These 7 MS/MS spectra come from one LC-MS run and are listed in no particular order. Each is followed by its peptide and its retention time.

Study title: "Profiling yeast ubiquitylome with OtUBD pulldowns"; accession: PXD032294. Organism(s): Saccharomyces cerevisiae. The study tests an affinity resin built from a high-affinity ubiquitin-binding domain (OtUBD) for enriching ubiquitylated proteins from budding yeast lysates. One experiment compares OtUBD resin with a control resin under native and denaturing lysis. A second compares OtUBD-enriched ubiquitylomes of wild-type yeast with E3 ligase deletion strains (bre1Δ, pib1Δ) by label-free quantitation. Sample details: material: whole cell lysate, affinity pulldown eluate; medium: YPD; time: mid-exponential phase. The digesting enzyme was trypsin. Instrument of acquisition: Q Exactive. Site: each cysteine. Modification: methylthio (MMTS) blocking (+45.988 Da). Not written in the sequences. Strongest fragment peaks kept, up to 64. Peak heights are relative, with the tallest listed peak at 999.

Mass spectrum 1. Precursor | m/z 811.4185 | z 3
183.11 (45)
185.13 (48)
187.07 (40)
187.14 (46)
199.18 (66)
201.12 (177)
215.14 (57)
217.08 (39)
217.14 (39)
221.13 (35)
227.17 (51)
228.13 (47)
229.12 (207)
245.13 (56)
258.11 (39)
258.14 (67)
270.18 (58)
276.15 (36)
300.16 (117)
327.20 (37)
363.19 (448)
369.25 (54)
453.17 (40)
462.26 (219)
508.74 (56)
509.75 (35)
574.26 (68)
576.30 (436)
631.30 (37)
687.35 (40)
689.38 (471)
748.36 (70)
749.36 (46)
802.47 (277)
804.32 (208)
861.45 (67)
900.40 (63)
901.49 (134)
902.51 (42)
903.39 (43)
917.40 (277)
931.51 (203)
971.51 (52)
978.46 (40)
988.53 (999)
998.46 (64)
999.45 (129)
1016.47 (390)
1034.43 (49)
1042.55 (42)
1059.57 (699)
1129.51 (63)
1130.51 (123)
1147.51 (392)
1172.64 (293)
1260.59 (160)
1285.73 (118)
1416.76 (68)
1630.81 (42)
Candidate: IDMGDGTNLVMILAGELLNVSEK, probability 99%
Peak identities: internal-LA at 185.13 | internal-GE at 187.07 | internal-IL-28 at 199.18 | a2 at 201.12 | internal-SE at 217.08 | internal-MI-28 at 217.14 | internal-IL at 227.17 | internal-NL at 228.13 | b2 at 229.12 | internal-MI at 245.13 | internal-AGE at 258.11 | y2-18 at 258.14 | y2 at 276.15 | internal-GEL at 300.16 | internal-NLV at 327.20 | y3 at 363.19 | y4 at 462.26 | y5 at 576.30 | y6 at 689.38 | y7 at 802.47 | b8 at 804.32 | b9 at 917.40 | y8 at 931.51 | y9-17 at 971.51 | y9 at 988.53 | b10-18 at 998.46 | b10-17 at 999.45 | b10 at 1016.47 | y10-17 at 1042.55 | y10 at 1059.57 | b11-18 at 1129.51 | b11 at 1147.51 | y11 at 1172.64 | b12 at 1260.59 | y12 at 1285.73 | y13 at 1416.76
tR = 175.1 min

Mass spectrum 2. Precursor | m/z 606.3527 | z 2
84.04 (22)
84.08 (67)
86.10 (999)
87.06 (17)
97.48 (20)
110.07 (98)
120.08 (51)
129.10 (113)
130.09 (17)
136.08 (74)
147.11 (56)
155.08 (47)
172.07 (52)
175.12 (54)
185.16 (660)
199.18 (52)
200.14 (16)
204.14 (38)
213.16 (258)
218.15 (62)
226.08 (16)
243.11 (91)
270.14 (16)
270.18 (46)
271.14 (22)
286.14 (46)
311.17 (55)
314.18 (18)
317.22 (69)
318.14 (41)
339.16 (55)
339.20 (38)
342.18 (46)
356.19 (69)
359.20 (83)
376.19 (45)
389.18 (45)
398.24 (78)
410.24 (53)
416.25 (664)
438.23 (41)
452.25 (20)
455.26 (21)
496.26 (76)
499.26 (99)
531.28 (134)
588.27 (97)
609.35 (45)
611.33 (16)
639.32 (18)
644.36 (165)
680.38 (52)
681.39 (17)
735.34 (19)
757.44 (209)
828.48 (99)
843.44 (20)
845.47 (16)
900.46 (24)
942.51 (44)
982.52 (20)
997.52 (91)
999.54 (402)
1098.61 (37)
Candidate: LVRALFYMAK, probability 98%
Peak identities: imm. K-17 at 84.08 | imm. L/I at 86.10 | imm. F at 120.08 | y1-18 at 129.10 | y1-17 at 130.09 | imm. Y at 136.08 | y1 at 147.11 | a2 at 185.16 | y2-18 at 200.14 | b2 at 213.16 | y2 at 218.15 | y7 at 843.44 | y8 at 999.54 | y9 at 1098.61
tR = 86.4 min

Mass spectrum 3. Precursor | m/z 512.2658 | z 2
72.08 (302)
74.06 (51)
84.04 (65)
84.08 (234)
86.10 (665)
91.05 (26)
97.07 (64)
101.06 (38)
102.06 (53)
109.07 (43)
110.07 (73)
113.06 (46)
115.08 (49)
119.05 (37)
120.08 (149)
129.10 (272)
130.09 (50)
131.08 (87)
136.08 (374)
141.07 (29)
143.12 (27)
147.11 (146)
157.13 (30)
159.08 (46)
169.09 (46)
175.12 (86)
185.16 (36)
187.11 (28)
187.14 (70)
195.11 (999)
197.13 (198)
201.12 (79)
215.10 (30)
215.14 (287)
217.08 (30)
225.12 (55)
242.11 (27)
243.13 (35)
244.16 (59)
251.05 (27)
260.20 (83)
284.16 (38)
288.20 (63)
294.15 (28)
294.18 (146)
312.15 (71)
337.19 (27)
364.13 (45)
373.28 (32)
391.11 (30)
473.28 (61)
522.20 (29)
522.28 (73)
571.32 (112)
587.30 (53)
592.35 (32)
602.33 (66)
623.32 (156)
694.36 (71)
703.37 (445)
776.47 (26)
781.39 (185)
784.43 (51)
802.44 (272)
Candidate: ELSATCLLK, probability 99%
Peak identities: imm. T at 74.06 | imm. E-18 at 84.04 | imm. K-17 at 84.08 | imm. L/I at 86.10 | a1 at 102.06 | y1-18 at 129.10 | y1-17 at 130.09 | y1 at 147.11 | a2 at 215.14 | b2-18 at 225.12 | b2 at 243.13 | y2 at 260.20 | b3-18 at 312.15 | internal-TCL at 364.13 | y3 at 373.28 | y4 at 522.28 | y5 at 623.32 | y6 at 694.36 | y7 at 781.39
tR = 113.5 min

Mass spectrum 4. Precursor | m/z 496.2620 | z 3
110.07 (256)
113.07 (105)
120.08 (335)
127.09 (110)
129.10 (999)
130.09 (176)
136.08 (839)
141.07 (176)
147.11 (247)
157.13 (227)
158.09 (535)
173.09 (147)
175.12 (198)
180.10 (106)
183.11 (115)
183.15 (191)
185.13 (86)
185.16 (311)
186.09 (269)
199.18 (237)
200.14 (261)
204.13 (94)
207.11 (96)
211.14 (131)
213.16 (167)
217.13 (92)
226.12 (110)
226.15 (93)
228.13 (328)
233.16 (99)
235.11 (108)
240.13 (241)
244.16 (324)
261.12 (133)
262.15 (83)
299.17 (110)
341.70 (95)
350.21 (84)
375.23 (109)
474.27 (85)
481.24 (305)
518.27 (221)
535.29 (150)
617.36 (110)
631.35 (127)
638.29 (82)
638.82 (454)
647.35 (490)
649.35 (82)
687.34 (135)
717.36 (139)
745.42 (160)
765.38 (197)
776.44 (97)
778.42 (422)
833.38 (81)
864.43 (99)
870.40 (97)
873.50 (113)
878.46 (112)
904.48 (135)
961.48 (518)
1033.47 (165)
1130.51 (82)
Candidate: NAINIPFNEGNRK, probability 99%
Peak identities: imm. F at 120.08 | y1-18 at 129.10 | y1-17 at 130.09 | y1 at 147.11 | a2 at 158.09 | b2 at 186.09 | b3 at 299.17 | y4 at 474.27 | y8^2 at 481.24 | y6 at 717.36 | y7 at 864.43 | y8 at 961.48
tR = 83.5 min

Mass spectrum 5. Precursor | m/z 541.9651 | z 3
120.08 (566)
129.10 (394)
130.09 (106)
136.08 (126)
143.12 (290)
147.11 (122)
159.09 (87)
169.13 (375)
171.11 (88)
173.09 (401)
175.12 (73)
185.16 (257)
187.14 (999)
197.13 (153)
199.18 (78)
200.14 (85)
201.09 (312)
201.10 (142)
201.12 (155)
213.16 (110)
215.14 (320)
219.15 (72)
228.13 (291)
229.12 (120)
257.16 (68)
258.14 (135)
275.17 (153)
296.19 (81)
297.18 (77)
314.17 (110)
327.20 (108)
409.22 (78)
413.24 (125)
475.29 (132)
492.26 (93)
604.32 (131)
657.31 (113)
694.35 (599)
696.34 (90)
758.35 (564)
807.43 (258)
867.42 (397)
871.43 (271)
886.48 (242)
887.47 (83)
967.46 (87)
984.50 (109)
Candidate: AEIVLNILTTM(ox)FSR, probability 99%
Peak identities: imm. F at 120.08 | a2 at 173.09 | y1 at 175.12 | b2 at 201.09 | b3 at 314.17 | internal-VLN at 327.20 | y3 at 409.22 | b4 at 413.24 | y4-64 at 492.26 | y5 at 657.31 | y6 at 758.35 | y7-64 at 807.43 | y7 at 871.43 | y8 at 984.50
tR = 157.3 min

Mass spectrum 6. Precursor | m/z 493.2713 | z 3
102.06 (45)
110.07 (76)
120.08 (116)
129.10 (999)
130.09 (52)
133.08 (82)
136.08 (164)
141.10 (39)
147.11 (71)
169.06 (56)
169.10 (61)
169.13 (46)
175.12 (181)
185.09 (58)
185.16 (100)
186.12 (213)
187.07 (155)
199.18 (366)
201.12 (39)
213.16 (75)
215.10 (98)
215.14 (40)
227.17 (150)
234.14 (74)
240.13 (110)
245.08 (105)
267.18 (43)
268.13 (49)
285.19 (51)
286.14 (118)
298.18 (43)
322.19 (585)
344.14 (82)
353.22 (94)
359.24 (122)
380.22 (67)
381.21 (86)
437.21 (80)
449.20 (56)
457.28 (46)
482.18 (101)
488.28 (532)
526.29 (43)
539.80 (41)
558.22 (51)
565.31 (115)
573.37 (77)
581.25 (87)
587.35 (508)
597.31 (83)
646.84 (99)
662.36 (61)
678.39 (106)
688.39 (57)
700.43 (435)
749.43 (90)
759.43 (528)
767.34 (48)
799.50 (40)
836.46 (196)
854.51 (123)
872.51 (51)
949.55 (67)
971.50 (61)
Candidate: GKVDELSALKDFR, probability 99%
Peak identities: imm. E at 102.06 | imm. F at 120.08 | b2-17 at 169.10 | y1 at 175.12 | b2 at 186.12 | b3-18 at 267.18 | b3 at 285.19 | y2 at 322.19 | internal-VDE at 344.14 | y3 at 437.21 | y9^2 at 539.80 | y4 at 565.31 | y10^2 at 597.31 | y11^2 at 646.84 | y5 at 678.39 | y6 at 749.43 | y7 at 836.46 | y8 at 949.55
Apparently also in the isolation window: ILADTLIAR [z=2] - b2 at 227.17 | y3 at 359.24 | y5 at 573.37 | y6 at 688.39 | y7 at 759.43
tR = 94.8 min

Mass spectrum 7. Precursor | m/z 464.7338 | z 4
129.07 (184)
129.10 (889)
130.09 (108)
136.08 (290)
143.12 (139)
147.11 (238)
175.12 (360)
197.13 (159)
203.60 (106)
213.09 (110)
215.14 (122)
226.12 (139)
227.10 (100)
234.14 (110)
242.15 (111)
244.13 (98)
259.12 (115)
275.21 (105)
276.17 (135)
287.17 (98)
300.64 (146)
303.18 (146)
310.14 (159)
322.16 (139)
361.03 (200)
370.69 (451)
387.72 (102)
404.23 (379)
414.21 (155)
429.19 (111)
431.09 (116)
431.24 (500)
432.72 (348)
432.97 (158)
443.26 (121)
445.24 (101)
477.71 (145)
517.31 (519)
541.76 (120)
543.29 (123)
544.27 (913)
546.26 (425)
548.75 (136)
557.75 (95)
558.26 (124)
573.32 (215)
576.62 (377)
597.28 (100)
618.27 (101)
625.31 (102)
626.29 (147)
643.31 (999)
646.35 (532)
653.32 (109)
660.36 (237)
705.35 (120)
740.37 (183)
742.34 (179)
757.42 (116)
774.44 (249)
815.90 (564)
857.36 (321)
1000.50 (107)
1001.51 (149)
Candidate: GAPPTREEEDKELQTR, probability 99%
Peak identities: b2 at 129.07 | y1 at 175.12 | b3 at 226.12 | y2 at 276.17 | y6^2 at 387.72 | y3 at 404.23 | y14^4 at 432.72 | y14^4 M+1 at 432.97 | y7^2 at 445.24 | y4 at 517.31 | y13^3 at 544.27 | y14^3 at 576.62 | y5 at 646.35 | internal-PTREEE at 742.34 | y6-17 at 757.42 | y6 at 774.44 | y13^2 at 815.90 | y8-18 at 1000.50
tR = 39.0 min